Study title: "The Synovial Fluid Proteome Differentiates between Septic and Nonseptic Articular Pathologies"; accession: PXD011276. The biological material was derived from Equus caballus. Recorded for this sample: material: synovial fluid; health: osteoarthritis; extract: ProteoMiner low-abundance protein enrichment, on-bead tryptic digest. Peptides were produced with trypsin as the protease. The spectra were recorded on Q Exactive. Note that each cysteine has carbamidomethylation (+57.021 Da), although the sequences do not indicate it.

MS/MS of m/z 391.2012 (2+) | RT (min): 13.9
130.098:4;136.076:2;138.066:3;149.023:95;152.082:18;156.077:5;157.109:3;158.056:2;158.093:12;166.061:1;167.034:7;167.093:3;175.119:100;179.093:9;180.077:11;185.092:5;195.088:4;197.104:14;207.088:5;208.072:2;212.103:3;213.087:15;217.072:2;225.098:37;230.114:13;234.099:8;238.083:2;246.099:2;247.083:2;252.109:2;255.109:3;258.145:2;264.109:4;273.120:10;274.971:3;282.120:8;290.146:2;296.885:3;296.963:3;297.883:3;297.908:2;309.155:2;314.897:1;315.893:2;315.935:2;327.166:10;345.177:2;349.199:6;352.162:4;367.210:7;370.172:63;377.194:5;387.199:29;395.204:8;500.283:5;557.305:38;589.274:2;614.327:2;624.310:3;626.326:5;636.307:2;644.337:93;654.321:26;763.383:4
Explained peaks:
175.119 y1 +R
290.146 y2 +D
387.199 y3 +P
500.283 y4 +I
557.305 y5 +G
644.337 y6 +S
225.098 b2 +HS
282.120 b3 +G
395.204 b4 +I
157.109 y1-H2O
158.093 y1-NH3
273.120 y2-NH3
370.172 y3-NH3
626.326 y6-H2O
207.088 b2-H2O
264.109 b3-H2O
377.194 b4-H2O
589.274 b6-H2O
197.104 a2
367.210 a4
185.092 int(PD-CO)
213.087 int(PD)
258.145 int(SGI)
Hits:
#1 HSGIPDR	almost certain
Error: -0.0 ppm; Intensity explained: 63%; Bonds covered: 6 of 6; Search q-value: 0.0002; Measured neutral mass: 780.388 Da; Residues whose order the peaks leave open: none